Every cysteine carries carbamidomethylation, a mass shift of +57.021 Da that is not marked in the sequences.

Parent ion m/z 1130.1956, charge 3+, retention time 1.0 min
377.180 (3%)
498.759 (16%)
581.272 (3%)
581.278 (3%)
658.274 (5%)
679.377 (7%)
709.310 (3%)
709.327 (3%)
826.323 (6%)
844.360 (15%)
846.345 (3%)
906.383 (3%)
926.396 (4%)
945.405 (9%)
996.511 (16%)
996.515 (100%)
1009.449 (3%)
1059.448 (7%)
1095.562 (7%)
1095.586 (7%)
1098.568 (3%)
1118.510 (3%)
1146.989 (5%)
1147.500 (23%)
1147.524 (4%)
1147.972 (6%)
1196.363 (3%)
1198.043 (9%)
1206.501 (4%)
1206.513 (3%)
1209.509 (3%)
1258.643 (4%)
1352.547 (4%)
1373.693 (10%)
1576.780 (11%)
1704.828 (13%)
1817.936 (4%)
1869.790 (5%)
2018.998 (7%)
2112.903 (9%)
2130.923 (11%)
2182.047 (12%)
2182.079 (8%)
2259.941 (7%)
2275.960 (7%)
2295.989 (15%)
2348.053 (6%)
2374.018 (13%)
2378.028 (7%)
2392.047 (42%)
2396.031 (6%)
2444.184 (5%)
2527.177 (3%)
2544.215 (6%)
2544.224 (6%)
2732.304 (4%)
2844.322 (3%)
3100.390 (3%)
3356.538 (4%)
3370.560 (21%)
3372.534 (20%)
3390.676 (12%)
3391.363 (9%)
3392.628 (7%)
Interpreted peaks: y5 (679.377), y8 +PGY (996.515), y8^2 (498.759), y9 +V (1095.586), y10 +Y (1258.643), y13 +GFN (1576.780), y14 +Q (1704.828), y15 +I (1817.936), y17 +SN (2018.998), y18 +Y (2182.047), y21 +TNF (2544.215), y23 +NW (2844.322), b6 (658.274), b7 +W (844.360), b8 +T (945.405), b9 +N (1059.448), b10 +F (1206.513), b20 (2392.047), b26 (3100.390), y21-NH3 (2527.177), b11-NH3 (1352.547), b18-NH3 (2112.903), b19-NH3 (2275.960), b20-H2O (2374.018), int NYV (377.180)
Best match: ETQNANWTNFYSNIQGFNYVPGYEYVLR picked at isotope +1
Probability correct: 85%
Competing matches: something unlisted (15%)
Mods: none; Elemental formula: C156H215N39O47; Share of listed intensity explained: 53%; From protein: DUF4377 domain-containing protein (D1632_09285, A0A3M7LDV6); Location: 64-91; Order not shown by the fragments: E1-A5, S12-N13, G16-N18, P21-Y23, E24-V26, L27-R28

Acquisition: In terms of species, the sample is from Chryseobacterium nematophagum. The sample: material: culture supernatant (secreted proteins); genotype: wild type; time: overnight culture; extract: TCA precipitation. The proteins were cleaved with trypsin. The instrument used was timsTOF HT.